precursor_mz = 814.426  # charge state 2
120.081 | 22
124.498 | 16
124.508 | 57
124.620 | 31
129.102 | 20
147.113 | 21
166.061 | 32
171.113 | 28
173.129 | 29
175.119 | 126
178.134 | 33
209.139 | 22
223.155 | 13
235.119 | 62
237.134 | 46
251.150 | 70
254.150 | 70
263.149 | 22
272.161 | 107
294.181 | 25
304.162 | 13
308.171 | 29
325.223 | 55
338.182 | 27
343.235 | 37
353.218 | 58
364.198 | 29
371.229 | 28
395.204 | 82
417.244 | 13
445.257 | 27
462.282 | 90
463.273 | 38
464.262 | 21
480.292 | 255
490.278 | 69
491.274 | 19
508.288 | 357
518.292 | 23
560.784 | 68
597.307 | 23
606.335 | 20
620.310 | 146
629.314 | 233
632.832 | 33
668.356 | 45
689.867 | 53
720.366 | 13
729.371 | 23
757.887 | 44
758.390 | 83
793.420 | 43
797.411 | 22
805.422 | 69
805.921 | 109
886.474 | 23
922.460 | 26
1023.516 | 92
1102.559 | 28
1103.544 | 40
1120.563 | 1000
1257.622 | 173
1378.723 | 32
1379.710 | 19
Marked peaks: 120.081 is immonium F; 171.113 is b2; 175.119 is y1; 209.139 is internal VH-28; 235.119 is internal HP; 237.134 is internal VH; 254.150 is b3-18; 272.161 is b3; 304.162 is y2; 338.182 is internal TVH; 343.235 is a4; 353.218 is b4-18; 371.229 is b4; 395.204 is internal GTVH; 417.244 is y3; 480.292 is a5; 490.278 is b5-18; 508.288 is b5; 518.292 is y4; 560.784 is y9^2; 620.310 is y10-18^2; 629.314 is y10^2; 720.366 is y12-18^2; 729.371 is y12^2; 757.887 is y13^2; 793.420 is y6; 805.422 is prec-18^2; 805.921 is prec-18^2 M+1; 922.460 is y7; 1023.516 is y8; 1102.559 is y9-18; 1103.544 is y9-17; 1120.563 is y9; 1257.622 is y10
Ranked matches:
1. IGTVHPTEQFTIER: very strong, 99%
Molecular formula: C72H114N20O23
Calculated mass: 1626.8366 Da
Matched intensity: 77%
Cleavages seen: 12 of 13
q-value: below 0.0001
Taxon: Paracoccus denitrificans
Order not fixed by the main ion series: Q9-F10

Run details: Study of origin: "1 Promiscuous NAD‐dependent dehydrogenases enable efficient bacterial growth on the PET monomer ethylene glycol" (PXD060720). Derived from Paracoccus denitrificans SD1. Experimental condition: material: cells. The proteins were cleaved with trypsin. Instrument: Orbitrap Exploris 480; fragmentation: HCD.